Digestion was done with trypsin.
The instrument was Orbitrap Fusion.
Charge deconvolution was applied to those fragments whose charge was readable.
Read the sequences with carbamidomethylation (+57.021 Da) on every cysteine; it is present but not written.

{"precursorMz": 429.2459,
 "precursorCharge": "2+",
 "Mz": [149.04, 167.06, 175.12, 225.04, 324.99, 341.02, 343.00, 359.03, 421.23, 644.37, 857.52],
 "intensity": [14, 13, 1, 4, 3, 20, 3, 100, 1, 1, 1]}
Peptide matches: {"LTTGNPVR": 0.60}
Neutral mass: 856.477 Da
Assigned peaks: y1 175.12